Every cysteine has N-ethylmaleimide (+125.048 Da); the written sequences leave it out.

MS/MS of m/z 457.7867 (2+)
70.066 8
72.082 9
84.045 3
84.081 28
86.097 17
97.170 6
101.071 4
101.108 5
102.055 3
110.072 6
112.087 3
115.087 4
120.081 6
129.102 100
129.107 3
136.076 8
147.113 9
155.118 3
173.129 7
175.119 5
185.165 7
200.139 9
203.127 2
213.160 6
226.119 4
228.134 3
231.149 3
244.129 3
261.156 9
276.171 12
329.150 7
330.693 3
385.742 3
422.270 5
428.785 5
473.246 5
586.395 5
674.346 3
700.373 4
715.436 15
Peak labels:
* 147.113 = y_1
* 261.156 = y_2
* 586.395 = y_5
* 715.436 = y_6
* 422.270 = y_7++
* 200.139 = b_2
* 129.102 = y_1-H2O
* 244.129 = y_2-NH3
* 72.082 = immonium V
* 84.045 = immonium E-H2O
* 84.081 = immonium K-NH3
* 86.097 = immonium L/I
* 101.108 = immonium K
* 102.055 = immonium E
First choice: AKELLVNK
How sure: confident
Intensity explained: 63% | Backbone bonds with an ion: 5 of 7 | Protein: Zinc finger protein hangover (hang, Q9VXG1) | Species: Drosophila melanogaster | Precursor neutral mass: 913.559 Da

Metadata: Sample: Drosophila melanogaster. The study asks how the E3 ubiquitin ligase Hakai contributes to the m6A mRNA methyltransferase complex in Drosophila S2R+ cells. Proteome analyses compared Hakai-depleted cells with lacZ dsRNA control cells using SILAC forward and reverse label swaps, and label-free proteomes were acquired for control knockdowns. Conditions of this sample: strain: S2R+; material: cells; genotype: control knockdown (lacZ dsRNA). The enzyme used for digestion was trypsin. Which instrument and fragmentation? Q Exactive Plus and HCD.